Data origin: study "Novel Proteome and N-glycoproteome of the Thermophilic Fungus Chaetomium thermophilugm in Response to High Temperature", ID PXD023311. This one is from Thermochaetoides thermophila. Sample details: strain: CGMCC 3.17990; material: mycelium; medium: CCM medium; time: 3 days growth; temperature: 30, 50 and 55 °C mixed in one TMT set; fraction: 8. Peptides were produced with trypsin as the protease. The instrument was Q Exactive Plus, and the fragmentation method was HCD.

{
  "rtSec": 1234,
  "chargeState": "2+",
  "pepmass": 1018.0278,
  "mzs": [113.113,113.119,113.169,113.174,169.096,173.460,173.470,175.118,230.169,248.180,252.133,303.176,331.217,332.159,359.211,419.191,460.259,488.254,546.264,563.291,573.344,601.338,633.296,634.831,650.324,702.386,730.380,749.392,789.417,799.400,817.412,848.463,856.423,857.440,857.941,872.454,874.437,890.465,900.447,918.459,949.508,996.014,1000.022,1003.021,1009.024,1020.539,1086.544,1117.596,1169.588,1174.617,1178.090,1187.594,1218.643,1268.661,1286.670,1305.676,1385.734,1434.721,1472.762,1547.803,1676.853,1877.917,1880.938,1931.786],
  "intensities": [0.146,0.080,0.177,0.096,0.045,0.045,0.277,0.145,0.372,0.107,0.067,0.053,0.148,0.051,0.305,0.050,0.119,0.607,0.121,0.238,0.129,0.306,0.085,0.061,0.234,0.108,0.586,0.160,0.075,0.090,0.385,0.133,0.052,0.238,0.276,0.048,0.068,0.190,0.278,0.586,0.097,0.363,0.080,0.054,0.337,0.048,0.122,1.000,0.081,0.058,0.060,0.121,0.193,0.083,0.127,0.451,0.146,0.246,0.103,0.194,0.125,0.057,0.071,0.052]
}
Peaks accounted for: 175.118 (y1); 303.176 (y3); 563.291 (y5); 650.324 (y6); 749.392 (y7); 848.463 (y8); 949.508 (y9); 1020.539 (y10); 1117.596 (y11); 1218.643 (y12); 1305.676 (y13); 1434.721 (y14); 1547.803 (y15); 1676.853 (y16); 359.211 (b1); 488.254 (b2); 601.338 (b3); 730.380 (b4); 817.412 (b5); 918.459 (b6); 1086.544 (b8); 1187.594 (b9); 1286.670 (b10); 1385.734 (b11); 1472.762 (b12); 546.264 (y5-NH3); 633.296 (y6-NH3); 799.400 (b5-H2O); 900.447 (b6-H2O); 1169.588 (b9-H2O); 1268.661 (b10-H2O); 331.217 (a1); 460.259 (a2); 573.344 (a3); 702.386 (a4); 789.417 (a5); 890.465 (a6); 1009.024 (parent-H2O(2+)); 169.096 (PA internal); 332.159 (PYA internal); 419.191 (SPYA internal); 230.169 (tag ion)
Sequence: [TMT6plex]-EELESTPATVVSPYAGR, very strong, 99%
PTMs: a TMT 6/10/11-plex tag on the N-terminus
Formula: C86[13C]4H144N21[15N]O31
Calculated mass: 2034.0472 Da
Precursor mass error: -3.0 ppm
Intensity explained: 78%
Cleavages seen: 14 of 16
Source protein: Uncharacterized protein (CTHT_0054070, G0SBM1)
Measured neutral mass: 2034.041 Da
Order not shown by the fragments: P13-Y14, A15-G16